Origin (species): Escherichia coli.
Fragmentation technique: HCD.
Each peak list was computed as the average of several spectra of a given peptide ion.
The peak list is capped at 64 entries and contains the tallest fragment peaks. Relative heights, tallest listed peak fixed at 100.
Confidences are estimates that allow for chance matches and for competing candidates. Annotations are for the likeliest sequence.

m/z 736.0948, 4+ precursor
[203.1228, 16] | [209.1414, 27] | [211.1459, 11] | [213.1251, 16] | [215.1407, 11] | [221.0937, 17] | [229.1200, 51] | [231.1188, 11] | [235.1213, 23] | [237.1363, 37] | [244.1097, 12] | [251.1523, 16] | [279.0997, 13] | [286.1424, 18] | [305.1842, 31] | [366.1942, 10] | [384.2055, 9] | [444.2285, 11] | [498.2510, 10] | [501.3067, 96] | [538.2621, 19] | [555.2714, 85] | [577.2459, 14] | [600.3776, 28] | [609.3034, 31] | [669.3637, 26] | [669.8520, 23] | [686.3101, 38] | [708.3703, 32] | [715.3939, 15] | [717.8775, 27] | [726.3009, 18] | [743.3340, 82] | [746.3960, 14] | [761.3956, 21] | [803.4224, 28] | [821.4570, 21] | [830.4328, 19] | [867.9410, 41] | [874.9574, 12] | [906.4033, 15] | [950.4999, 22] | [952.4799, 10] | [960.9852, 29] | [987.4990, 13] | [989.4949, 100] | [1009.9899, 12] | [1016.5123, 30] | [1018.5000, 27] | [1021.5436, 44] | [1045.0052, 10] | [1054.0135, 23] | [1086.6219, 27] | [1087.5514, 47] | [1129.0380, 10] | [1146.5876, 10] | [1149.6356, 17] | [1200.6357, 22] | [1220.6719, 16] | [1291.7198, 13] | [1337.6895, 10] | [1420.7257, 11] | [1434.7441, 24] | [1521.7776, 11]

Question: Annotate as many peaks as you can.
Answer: a2 at 209.1414, int. GY at 221.0937, int. PH at 235.1213, b2 at 237.1363, int. HL at 251.1523, int. YD at 279.0997, y3 at 305.1842, b3-H2O at 366.1942, b3 at 384.2055, b4 at 498.2510, y5 at 501.3067, b5 at 555.2714, y6 at 600.3776, b6 at 686.3101, y7 at 715.3939, y13²⁺ at 717.8775, b7-NH3 at 726.3009, b7 at 743.3340, y14²⁺ at 761.3956, y8 at 830.4328, y16²⁺ at 874.9574, b8 at 906.4033, y18-NH3²⁺ at 952.4799, y18²⁺ at 960.9852, y19-NH3²⁺ at 1009.9899, y9 at 1016.5123, y19²⁺ at 1018.5000, y10 at 1087.5514, y11 at 1200.6357, y12 at 1337.6895, y13 at 1434.7441, y14 at 1521.7776

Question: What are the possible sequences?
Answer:
1. HVFNGMGYDGDNISPHLAWDDVPVGTK: 0.99